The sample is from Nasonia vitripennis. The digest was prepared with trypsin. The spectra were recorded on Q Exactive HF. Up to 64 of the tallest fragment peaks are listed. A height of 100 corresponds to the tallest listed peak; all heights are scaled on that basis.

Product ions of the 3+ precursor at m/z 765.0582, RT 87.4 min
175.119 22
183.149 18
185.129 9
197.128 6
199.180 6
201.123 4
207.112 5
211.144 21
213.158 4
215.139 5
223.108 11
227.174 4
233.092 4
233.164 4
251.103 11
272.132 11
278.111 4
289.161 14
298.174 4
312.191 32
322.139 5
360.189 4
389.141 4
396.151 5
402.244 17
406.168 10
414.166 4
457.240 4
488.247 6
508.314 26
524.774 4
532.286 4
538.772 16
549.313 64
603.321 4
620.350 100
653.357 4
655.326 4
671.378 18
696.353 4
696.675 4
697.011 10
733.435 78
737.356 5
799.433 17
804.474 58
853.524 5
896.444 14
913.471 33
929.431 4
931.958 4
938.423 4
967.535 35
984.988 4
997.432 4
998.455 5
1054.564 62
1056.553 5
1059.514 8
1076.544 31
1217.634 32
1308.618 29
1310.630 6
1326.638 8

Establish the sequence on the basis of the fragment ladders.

Precursor m/z = 765.0582, charge = 3+, neutral mass = 2292.153 Da.

Stepping through the y ions from the C-terminus, beginning from water plus a proton (19.018):
y1 175.119: +156.101 = R
y2 289.161: +114.042 = N
y3 402.244: +113.083 = L/I
y4 549.313: +147.069 = F
y5 620.350: +71.037 = A
y6 733.435: +113.085 = L/I
y7 804.474: +71.039 = A
y8 967.535: +163.061 = Y
y9 1054.564: +87.029 = S
y10 1217.634: +163.070 = Y
Taking the last y ion from MH+ leaves 1075.53 = a gap, left open

For the b series, read from the N-terminus and start from a proton (1.007):
b2 211.144: +210.137 = perhaps L/I + P (order unknown)
b3 312.191: +101.047 = T
b5 508.314: +196.123 = perhaps P + V (order unknown)
b6 671.378: +163.064 = Y
b7 799.433: +128.055 = Q
b8 913.471: +114.038 = N
b9 1076.544: +163.073 = Y
b11 1326.638: +250.094 = perhaps S + Y (order unknown)

Sequence with mass gaps: <210.137>T<196.123>YQNYYSYALAFLNR. I and L are not distinguished.

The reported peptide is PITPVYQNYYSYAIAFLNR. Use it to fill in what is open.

The gap of 210.137 is PI, calculated 210.137.
The gap of 196.123 is PV, calculated 196.121.
Peptide mass: 2292.158 Da (calculated).

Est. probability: 0.99
Fragment ions:
- 175.119: y1
- 183.149: a2
- 185.129: internal-AI
- 197.128: internal-PV
- 211.144: b2
- 215.139: internal-IT
- 223.108: internal-YS-CO
- 233.092: internal-YS-H2O
- 251.103: internal-YS
- 272.132: y2-NH3
- 278.111: internal-NY
- 289.161: y2
- 298.174: internal-TPV
- 312.191: b3
- 322.139: internal-SYA
- 360.189: internal-PVY
- 402.244: y3
- 406.168: internal-YQN
- 414.166: internal-YYS
- 488.247: internal-PVYQ
- 508.314: b5
- 532.286: y4-NH3
- 549.313: y4
- 603.321: y5-NH3
- 620.350: y5
- 653.357: b6-H2O
- 671.378: b6
- 733.435: y6
- 799.433: b7
- 804.474: y7
- 896.444: b8-NH3
- 913.471: b8
- 967.535: y8
- 1054.564: y9
- 1059.514: b9-NH3
- 1076.544: b9
- 1217.634: y10
- 1308.618: b11-H2O
- 1326.638: b11